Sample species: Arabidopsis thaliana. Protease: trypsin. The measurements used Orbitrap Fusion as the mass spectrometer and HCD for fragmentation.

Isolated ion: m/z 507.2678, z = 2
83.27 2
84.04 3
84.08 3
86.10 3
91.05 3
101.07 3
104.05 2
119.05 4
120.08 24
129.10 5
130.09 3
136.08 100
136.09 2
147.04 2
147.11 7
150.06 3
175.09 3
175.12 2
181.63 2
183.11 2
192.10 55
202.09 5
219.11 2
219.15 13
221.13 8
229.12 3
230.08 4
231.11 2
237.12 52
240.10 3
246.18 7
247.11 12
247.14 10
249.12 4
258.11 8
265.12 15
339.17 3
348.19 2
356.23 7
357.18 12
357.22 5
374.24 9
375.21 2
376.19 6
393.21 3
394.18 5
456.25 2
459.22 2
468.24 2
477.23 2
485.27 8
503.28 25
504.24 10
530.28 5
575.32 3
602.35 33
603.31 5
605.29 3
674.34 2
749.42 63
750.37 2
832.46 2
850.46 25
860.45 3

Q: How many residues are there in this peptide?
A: Residues: 8.

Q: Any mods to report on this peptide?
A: No modifications to list.

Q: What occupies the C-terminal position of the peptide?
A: Lysine (K).

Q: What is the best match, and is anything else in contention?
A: YTFVEQVK - 99%

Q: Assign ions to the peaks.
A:
84.04  imm(E-H2O)
84.08  imm(K-NH3)
101.07  imm(Q)
120.08  imm(F)
129.10  y1-H2O
130.09  y1-NH3
136.08  imm(Y)
147.11  y1
219.15  int. FV-CO
221.13  int. TF-CO
229.12  int. VE
231.11  int. TF-H2O
237.12  a2
240.10  int. EQ-H2O
246.18  y2
247.11  b2-H2O
247.14  int. FV
249.12  int. TF
258.11  int. EQ
265.12  b2
339.17  int. VEQ-H2O
348.19  int. TFV
356.23  y3-H2O
357.18  int. VEQ
357.22  y3-NH3
374.24  y3
375.21  y6++
376.19  int. FVE
394.18  b3-H2O
456.25  int. VEQV
477.23  int. TFVE
485.27  y4-H2O
503.28  y4
504.24  int. FVEQ
602.35  y5
749.42  y6
832.46  y7-H2O
850.46  y7

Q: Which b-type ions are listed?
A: b2.